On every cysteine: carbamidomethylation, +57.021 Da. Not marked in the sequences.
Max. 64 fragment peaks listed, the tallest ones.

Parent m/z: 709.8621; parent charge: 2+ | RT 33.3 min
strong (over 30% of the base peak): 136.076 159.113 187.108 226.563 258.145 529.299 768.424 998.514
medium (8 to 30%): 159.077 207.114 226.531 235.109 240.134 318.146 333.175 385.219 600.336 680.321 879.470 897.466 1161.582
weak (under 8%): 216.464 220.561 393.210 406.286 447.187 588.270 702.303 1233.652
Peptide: SVAYTEPAAPVGEK
Reliability: 0.99
PTMs: none | Elemental formula: C63H99N15O22 | Calculated mass: 1417.7089 Da | Mass error: +0.5 ppm | Share of listed intensity explained: 73% | Backbone bonds with an ion: 8 of 13 | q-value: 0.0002 | Observed mass: 1417.710 Da
Ion assignments:
ion	m/z
y3	333.18
y5	529.30
y6	600.34
y8	768.42
y9	897.47
y10	998.51
y11	1161.58
b2	187.11
b3	258.15
b3-H2O	240.13
a2	159.11
internal-AY-CO	207.11
internal-AY	235.11
Y immonium	136.08

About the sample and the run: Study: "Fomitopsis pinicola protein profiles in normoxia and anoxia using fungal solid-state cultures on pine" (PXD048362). The sample material stems from Fomitopsis pinicola. For digestion, trypsin was used. Source instrument: Orbitrap Exploris 480.